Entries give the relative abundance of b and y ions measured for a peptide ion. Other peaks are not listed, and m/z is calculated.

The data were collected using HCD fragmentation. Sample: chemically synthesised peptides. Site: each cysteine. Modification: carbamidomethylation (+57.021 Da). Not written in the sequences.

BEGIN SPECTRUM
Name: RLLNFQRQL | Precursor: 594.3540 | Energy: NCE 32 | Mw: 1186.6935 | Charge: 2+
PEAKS
* 132.102 (60) (y1)
* 260.160 (90) (y2)
* 270.192 (100) (b2)
* 322.698 (40) (b5²⁺)
* 383.277 (210) (b3)
* 386.727 (20) (b6²⁺)
* 416.262 (50) (y3)
* 464.777 (999) (b7²⁺)
* 497.319 (380) (b4)
* 528.807 (290) (b8²⁺)
* 544.320 (70) (y4)
* 644.388 (320) (b5)
* 691.389 (130) (y5)
* 772.446 (450) (b6)
* 805.432 (250) (y6)
* 918.516 (450) (y7)
* 928.548 (50) (b7)
* 1031.600 (390) (y8)
END SPECTRUM

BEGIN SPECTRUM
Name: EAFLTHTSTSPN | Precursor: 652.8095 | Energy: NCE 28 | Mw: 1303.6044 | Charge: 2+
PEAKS
* 133.061 (110) (y1)
* 201.087 (50) (b2)
* 230.114 (999) (y2)
* 317.146 (100) (y3)
* 348.155 (40) (b3)
* 699.346 (20) (b6)
* 800.394 (20) (b7)
* 844.380 (60) (y8)
* 887.426 (20) (b8)
* 957.464 (30) (y9)
* 988.473 (30) (b9)
* 1075.505 (110) (b10)
* 1104.532 (40) (y10)
END SPECTRUM

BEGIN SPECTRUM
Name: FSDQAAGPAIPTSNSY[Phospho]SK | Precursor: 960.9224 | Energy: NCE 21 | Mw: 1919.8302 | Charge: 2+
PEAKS
* 234.145 (30) (y2)
* 478.193 (40) (b4)
* 549.230 (110) (b5)
* 564.207 (10) (y4)
* 620.267 (170) (b6)
* 677.289 (110) (b7)
* 765.281 (30) (y6)
* 786.359 (30) (y15²⁺)
* 843.872 (30) (y16²⁺)
* 845.379 (80) (b9)
* 958.463 (649) (b10)
* 963.382 (999) (y8)
* 1076.466 (70) (y9)
* 1147.503 (10) (y10)
* 1156.563 (10) (b12)
* 1244.556 (210) (y11)
* 1301.577 (310) (y12)
* 1372.614 (140) (y13)
* 1443.652 (40) (y14)
* 1444.670 (10) (b15)
END SPECTRUM

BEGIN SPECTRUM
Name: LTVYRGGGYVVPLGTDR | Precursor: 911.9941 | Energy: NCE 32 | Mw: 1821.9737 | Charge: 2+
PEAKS
* 175.119 (999) (y1)
* 215.139 (130) (b2)
* 290.146 (50) (y2)
* 314.207 (40) (b3)
* 391.194 (30) (y3)
* 448.215 (120) (y4)
* 477.271 (20) (b4)
* 561.299 (20) (y5)
* 583.322 (20) (b11²⁺)
* 633.372 (160) (b5)
* 658.352 (450) (y6)
* 673.862 (20) (y13²⁺)
* 690.393 (20) (b6)
* 757.420 (120) (y7)
* 856.489 (70) (y8)
* 967.500 (30) (b9)
* 1019.552 (40) (y9)
* 1066.568 (120) (b10)
* 1076.573 (50) (y10)
* 1133.595 (50) (y11)
* 1165.636 (190) (b11)
* 1190.616 (200) (y12)
* 1648.869 (30) (b16)
END SPECTRUM

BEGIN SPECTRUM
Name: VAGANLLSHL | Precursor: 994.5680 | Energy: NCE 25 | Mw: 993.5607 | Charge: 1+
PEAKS
* 269.161 (350) (y2)
* 356.193 (679) (y3)
* 413.214 (40) (b5)
* 469.277 (450) (y4)
* 526.298 (220) (b6)
* 582.361 (200) (y5)
* 639.382 (450) (b7)
* 696.404 (200) (y6)
* 726.414 (270) (b8)
* 824.462 (390) (y8)
* 863.473 (999) (b9)
* 895.500 (70) (y9)
END SPECTRUM

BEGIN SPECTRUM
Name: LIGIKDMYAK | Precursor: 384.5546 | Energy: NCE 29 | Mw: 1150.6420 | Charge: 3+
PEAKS
* 147.113 (500) (y1)
* 218.150 (370) (y2)
* 227.175 (150) (b2)
* 284.197 (40) (b3)
* 378.191 (410) (y6²⁺)
* 381.213 (180) (y3)
* 434.733 (110) (y7²⁺)
* 463.244 (659) (y8²⁺)
* 512.254 (340) (y4)
* 519.786 (260) (y9²⁺)
* 627.281 (869) (y5)
* 755.376 (999) (y6)
* 925.481 (130) (y8)
END SPECTRUM

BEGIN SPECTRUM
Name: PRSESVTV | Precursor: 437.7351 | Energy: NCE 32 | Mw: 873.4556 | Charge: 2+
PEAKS
* 118.086 (430) (y1)
* 219.134 (759) (y2)
* 254.161 (70) (b2)
* 279.138 (90) (b5²⁺)
* 341.193 (20) (b3)
* 379.196 (100) (b7²⁺)
* 470.236 (170) (b4)
* 557.268 (799) (b5)
* 656.336 (999) (b6)
* 757.384 (300) (b7)
* 777.410 (30) (y7)
END SPECTRUM

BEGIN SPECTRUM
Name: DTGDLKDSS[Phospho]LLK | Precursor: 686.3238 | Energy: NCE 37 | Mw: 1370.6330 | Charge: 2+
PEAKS
* 147.113 (999) (y1)
* 217.082 (509) (b2)
* 260.197 (420) (y2)
* 274.103 (270) (b3)
* 373.281 (90) (y3)
* 389.130 (669) (b4)
* 435.720 (10) (y7²⁺)
* 492.262 (10) (y8²⁺)
* 502.214 (180) (b5)
* 630.309 (120) (b6)
* 742.338 (30) (y6)
* 745.336 (260) (b7)
* 832.368 (40) (b8)
* 870.433 (40) (y7)
* 983.517 (30) (y8)
END SPECTRUM

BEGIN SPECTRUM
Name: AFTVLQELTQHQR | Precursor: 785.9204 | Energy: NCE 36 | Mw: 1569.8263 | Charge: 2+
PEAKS
* 175.119 (263) (y1)
* 219.113 (620) (b2)
* 303.178 (168) (y2)
* 320.160 (747) (b3)
* 419.229 (116) (b4)
* 440.236 (273) (y3)
* 568.295 (231) (y4)
* 576.810 (84) (y9²⁺)
* 626.344 (53) (y10²⁺)
* 669.343 (463) (y5)
* 750.402 (53) (y12²⁺)
* 782.427 (568) (y6)
* 911.469 (757) (y7)
* 1039.528 (999) (y8)
* 1152.612 (988) (y9)
* 1251.680 (179) (y10)
* 1352.728 (168) (y11)
END SPECTRUM

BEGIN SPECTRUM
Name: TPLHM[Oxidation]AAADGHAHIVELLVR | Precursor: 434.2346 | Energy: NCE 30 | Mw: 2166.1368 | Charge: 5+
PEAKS
* 175.119 (480) (y1)
* 194.139 (30) (y3²⁺)
* 199.108 (40) (b2)
* 274.187 (719) (y2)
* 312.192 (20) (b3)
* 334.165 (90) (b6²⁺)
* 369.684 (50) (b7²⁺)
* 387.271 (909) (y3)
* 415.247 (30) (y11³⁺)
* 442.872 (210) (b13³⁺)
* 449.251 (70) (b4)
* 462.716 (20) (b9²⁺)
* 480.566 (30) (b14³⁺)
* 489.808 (30) (y8²⁺)
* 500.355 (659) (y4)
* 525.327 (20) (y9²⁺)
* 556.603 (30) (b16³⁺)
* 559.756 (120) (b11²⁺)
* 595.275 (170) (b12²⁺)
* 596.286 (80) (b5)
* 622.367 (80) (y11²⁺)
* 629.398 (999) (y5)
* 663.804 (589) (b13²⁺)
* 667.323 (40) (b6)
* 679.881 (80) (y12²⁺)
* 715.399 (110) (y13²⁺)
* 720.346 (190) (b14²⁺)
* 728.466 (220) (y6)
* 738.360 (30) (b7)
* 769.880 (30) (b15²⁺)
* 834.402 (30) (b16²⁺)
* 841.551 (80) (y7)
* 978.609 (60) (y8)
* 981.446 (30) (b10)
* 1189.542 (70) (b12)
END SPECTRUM